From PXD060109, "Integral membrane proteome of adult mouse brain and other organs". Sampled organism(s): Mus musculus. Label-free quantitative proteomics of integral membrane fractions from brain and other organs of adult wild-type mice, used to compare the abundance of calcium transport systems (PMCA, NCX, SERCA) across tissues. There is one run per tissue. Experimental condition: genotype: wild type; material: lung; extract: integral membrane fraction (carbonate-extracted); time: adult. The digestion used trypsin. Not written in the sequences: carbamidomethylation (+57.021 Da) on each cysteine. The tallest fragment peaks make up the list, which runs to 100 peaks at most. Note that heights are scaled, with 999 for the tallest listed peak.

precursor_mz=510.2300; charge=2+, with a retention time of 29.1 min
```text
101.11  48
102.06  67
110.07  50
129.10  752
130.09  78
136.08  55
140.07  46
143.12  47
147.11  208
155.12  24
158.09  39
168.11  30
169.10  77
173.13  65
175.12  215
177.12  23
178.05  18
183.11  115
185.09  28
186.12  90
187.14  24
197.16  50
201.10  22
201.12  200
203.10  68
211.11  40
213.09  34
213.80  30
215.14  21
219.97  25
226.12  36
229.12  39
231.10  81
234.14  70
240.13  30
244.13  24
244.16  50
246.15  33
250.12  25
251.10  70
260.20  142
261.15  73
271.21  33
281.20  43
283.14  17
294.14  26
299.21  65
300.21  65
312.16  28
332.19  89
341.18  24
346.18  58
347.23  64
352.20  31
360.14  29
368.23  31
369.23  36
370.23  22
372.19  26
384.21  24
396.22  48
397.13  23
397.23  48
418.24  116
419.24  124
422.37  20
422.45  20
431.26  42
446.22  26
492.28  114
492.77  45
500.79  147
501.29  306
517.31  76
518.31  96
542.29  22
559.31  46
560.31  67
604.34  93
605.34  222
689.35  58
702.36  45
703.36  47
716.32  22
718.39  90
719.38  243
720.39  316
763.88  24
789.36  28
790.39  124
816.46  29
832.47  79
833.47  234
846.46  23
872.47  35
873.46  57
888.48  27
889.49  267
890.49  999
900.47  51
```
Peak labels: {"101.11": "imm K", "102.06": "a1", "129.10": "y1-H2O", "130.09": "y1-NH3", "147.11": "y1", "203.10": "a2", "213.09": "b2-H2O", "231.10": "b2", "244.16": "y2", "446.22": "y4", "559.31": "y5", "789.36": "y7"}
Peptide matches:
1. ETDDIDSPK	0.90
Formula: C41H66N10O20
Calculated monoisotopic mass: 1018.4455 Da
Explained intensity: 18%
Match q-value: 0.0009
Protein: LIM and calponin homology domains-containing protein 1 (Limch1, Q3UH68)
Residues: 163-171
Residues the ladder does not order: E1-T2, D6-S7
Probably mixed in: KGLNSVATAR, charge 2, m/z 508.80; its peaks: y1 175.12, b2 186.12, y2 246.15, b3 299.21, y4 418.24, y5 517.31, y6 604.34, y7 718.39, y9 888.48